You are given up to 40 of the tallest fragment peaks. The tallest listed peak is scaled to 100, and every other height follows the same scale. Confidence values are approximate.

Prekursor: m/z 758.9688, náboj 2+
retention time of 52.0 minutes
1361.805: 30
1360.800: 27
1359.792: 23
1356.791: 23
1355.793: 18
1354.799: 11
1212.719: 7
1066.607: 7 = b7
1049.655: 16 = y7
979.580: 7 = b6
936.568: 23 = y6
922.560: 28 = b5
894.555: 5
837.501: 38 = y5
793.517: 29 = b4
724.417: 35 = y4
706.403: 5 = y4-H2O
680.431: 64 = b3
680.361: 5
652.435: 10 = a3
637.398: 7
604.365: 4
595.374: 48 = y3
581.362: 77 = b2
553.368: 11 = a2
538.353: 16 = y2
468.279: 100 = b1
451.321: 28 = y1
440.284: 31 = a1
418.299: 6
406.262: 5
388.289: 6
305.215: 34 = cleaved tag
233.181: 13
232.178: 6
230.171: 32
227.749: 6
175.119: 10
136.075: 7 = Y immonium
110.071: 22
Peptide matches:
1) [+304.2071]-YIVLEGSK[+304.2071] (very high)
Chemical formula: C58[13C]14H119N11[15N]4O19; Monoisotopic mass: 1515.9158 Da; Mass error: +4.8 ppm; Share of listed intensity explained: 70%; Protein match: Citron Rho-interacting kinase (CIT, O14578); Location: 1467-1474; Order not shown by the fragments: none

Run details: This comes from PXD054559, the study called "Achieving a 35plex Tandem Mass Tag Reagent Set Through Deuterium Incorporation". The specimen is from Homo sapiens. Conditions of this sample: material: cells. Cleaved with trypsin. The fragments were produced by HCD.